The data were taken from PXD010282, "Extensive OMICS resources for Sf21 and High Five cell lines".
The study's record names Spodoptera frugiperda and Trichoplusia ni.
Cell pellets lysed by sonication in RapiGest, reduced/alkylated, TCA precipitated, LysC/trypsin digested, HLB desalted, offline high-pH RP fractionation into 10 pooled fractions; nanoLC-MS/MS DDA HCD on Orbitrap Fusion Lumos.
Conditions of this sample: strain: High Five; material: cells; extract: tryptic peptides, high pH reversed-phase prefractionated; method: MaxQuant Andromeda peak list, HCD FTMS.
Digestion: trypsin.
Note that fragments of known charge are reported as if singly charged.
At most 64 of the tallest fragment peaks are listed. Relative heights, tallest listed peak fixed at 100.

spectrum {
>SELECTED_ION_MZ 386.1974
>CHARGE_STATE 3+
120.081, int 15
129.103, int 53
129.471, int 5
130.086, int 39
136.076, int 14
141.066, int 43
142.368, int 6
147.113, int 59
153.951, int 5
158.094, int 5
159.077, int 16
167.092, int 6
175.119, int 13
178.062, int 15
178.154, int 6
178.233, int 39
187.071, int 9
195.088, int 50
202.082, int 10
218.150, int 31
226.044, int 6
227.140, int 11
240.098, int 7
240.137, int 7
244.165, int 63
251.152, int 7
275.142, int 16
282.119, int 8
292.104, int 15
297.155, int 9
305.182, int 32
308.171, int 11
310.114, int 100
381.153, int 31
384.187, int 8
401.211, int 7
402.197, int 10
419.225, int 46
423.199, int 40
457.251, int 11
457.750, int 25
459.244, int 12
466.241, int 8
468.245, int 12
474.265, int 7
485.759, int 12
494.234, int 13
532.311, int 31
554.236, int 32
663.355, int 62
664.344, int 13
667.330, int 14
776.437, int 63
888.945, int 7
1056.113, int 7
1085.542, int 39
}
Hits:
- AN(deam)GHLMLNSAK (prob. 0.98)
PTMs: deamidation on N2
Elemental formula: C48H81N15O16S
Calculated mass: 1155.5706 Da
Matched intensity: 64%
Cleavages seen: 10 of 10
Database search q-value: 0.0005
Measured neutral mass: 1155.570 Da
Residues whose order the peaks leave open: none
Ion assignments: 129.103 -> y(1)-H2O; 130.086 -> y(1)-NH3; 147.113 -> y(1); 159.077 -> a(2); 167.092 -> int(GH-CO); 187.071 -> b(2); 195.088 -> int(GH); 202.082 -> int(NS); 218.150 -> y(2); 251.152 -> int(HL); 305.182 -> y(3); 308.171 -> int(GHL); 310.114 -> int(N(deam)GH); 381.153 -> b(4); 401.211 -> y(4)-H2O; 402.197 -> y(4)-NH3; 419.225 -> y(4); 423.199 -> int(N(deam)GHL); 457.251 -> y(8)^2+; 466.241 -> a(5); 485.759 -> y(9)^2+; 494.234 -> b(5); 532.311 -> y(5); 663.355 -> y(6); 776.437 -> y(7); 1085.542 -> y(10)